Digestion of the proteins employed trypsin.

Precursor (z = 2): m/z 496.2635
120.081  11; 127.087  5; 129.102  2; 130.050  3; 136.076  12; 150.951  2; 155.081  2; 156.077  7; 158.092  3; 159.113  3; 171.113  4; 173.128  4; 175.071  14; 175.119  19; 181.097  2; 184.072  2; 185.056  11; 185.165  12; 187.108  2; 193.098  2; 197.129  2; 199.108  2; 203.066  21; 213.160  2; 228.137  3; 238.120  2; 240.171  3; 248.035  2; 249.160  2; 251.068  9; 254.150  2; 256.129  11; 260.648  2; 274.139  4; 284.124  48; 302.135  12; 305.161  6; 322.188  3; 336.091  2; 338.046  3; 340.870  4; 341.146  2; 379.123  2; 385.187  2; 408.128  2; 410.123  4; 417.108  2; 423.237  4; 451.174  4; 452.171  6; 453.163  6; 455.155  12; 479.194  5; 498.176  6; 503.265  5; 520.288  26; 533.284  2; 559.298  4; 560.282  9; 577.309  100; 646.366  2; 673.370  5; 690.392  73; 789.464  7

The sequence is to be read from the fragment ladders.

Since the precursor at m/z 496.2635 has charge 2+, its neutral mass is 990.512 Da.

The y-ion series, read from the C-terminus, with a start of 19.018 (water plus a proton):
y1 175.119: +156.101 = R
y2 322.188: +147.069 = F
y3 423.237: +101.049 = T
y4 520.288: +97.051 = P
y5 577.309: +57.021 = G
y6 690.392: +113.083 = L/I
y7 789.464: +99.072 = V
Gap from the last y ion to MH+: 202.06 = a gap that fits D + S (order open)

Beginning at a proton (1.007), read the b ions from the N-terminus:
b2 203.066: +202.059 = a gap that fits A + M, or C + V, or D + S (order open)
b3 302.135: +99.069 = V

What the steps support is <202.059>VLGPTFR; they leave the rest open. L stands for leucine or isoleucine, which have the same mass.

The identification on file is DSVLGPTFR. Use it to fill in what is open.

202.059 = DS (calculated 202.059)
Peptide mass: 990.513 Da (calculated).

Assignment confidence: confident
Ions assigned: 120.081 = imm. F, 127.087 = int. GP-CO, 155.081 = int. GP, 158.092 = y_1-NH3, 159.113 = int. SV-CO, 171.113 = int. LG, 175.071 = a_2, 175.119 = y_1, 181.097 = int. PT-H2O, 185.056 = b_2-H2O, 185.165 = int. VL-CO, 187.108 = int. SV, 199.108 = int. PT, 203.066 = b_2, 213.160 = int. VL, 238.120 = int. GPT-H2O, 256.129 = int. GPT, 260.648 = y_4++, 274.139 = a_3, 284.124 = b_3-H2O, 302.135 = b_3, 305.161 = y_2-NH3, 322.188 = y_2, 423.237 = y_3, 503.265 = y_4-NH3, 520.288 = y_4, 559.298 = y_5-H2O, 560.282 = y_5-NH3, 577.309 = y_5, 673.370 = y_6-NH3, 690.392 = y_6, 789.464 = y_7